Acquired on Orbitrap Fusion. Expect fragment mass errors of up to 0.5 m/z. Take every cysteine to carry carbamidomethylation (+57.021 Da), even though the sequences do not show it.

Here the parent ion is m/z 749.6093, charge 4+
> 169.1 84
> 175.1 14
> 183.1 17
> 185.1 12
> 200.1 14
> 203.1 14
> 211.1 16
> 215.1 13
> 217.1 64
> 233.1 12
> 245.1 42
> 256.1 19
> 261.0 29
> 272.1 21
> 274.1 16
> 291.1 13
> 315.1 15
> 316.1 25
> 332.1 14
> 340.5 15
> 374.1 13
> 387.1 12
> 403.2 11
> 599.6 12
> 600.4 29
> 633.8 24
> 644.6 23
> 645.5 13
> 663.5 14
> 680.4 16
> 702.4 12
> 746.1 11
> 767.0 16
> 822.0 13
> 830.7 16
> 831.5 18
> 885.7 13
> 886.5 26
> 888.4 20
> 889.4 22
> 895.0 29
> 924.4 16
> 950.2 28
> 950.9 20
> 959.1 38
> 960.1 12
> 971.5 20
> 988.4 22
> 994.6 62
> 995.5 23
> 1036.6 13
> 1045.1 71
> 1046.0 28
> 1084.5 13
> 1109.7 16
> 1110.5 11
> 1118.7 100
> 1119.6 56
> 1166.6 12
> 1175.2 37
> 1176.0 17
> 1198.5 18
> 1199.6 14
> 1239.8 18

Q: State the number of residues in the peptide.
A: A total of 25 residues.

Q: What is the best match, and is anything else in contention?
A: LMAAMEIFTAQQQEDIK(+8.01)DEDER(+10.01)EAR(+10.01)
Confidence in the match: 99%

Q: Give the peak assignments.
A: 185.1 -> y1 +R(+10.01), 256.1 -> y2 +A, 680.4 -> y5 +ER(+10.01)E, 924.4 -> y7 +ED, 702.4 -> y11^2, 767.0 -> y12^2 +E, 895.0 -> y14^2 +QQ, 959.1 -> y15^2 +Q, 994.6 -> y16^2 +A, 1045.1 -> y17^2 +T, 1118.7 -> y18^2 +F, 1175.2 -> y19^2 +I, 1239.8 -> y20^2 +E, 245.1 -> b2 +LM, 316.1 -> b3 +A, 387.1 -> b4 +A, 889.4 -> b8-18, 217.1 -> a2

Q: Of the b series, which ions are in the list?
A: b2, b3 and b4.

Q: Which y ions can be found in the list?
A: y1, y2, y5, y7, y11, y12, y14, y15, y16, y17, y18, y19 and y20.